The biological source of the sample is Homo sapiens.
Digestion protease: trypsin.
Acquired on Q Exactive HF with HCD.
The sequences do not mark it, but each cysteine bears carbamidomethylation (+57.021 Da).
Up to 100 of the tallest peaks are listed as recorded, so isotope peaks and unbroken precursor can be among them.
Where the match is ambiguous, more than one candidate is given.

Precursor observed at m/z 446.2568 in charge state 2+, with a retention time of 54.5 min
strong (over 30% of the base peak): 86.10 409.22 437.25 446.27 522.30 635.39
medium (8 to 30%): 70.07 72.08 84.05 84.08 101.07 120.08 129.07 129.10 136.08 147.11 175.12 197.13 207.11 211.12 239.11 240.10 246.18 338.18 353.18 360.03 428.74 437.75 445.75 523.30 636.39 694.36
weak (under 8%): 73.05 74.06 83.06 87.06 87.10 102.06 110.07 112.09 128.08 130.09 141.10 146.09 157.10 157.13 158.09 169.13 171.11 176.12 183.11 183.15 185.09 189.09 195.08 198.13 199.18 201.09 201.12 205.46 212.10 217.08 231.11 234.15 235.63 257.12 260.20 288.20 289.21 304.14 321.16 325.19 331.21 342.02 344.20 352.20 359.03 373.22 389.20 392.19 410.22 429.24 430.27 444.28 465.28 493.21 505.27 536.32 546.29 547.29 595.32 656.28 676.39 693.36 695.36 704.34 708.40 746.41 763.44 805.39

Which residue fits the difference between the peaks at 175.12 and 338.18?
The gap equals 163.06 and corresponds to tyrosine (Y), which has a residue mass of 163.06.

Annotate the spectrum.
y1	175.12
y2	338.18
y3	409.22
y4	522.30
y5	635.39
y6	763.44
b2	257.12
y1-NH3	158.09
y2-NH3	321.16
y3-NH3	392.19
y4-NH3	505.27
y6-NH3	746.41
b2-H2O	239.11
b2-NH3	240.10
b3-H2O	352.20
b3-NH3	353.18
b4-H2O	465.28
b5-H2O	536.32
a1	101.07
precursor-H2O 2+	437.25
immonium Q-NH3	84.05
immonium L/I	86.10
immonium R-NH3	112.09
immonium Y	136.08
immonium L/I 13C	87.10
y1 13C	176.12
y3 13C	410.22
precursor-H2O 2+ 13C	437.75
y4 13C	523.30
y5 13C	636.39

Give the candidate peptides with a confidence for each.
  QQLLAYR, probability 99%

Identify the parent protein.
Spermatogenesis-defective protein 39 homolog (VIPAS39, Q9H9C1), residues 461 to 467.

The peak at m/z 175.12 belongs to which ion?
The ion y1 gives the peak at m/z 175.12; it corresponds to the last residue (R), charge 1+.

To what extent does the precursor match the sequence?
Theoretical m/z = 446.2560, thus error = +1.8 ppm.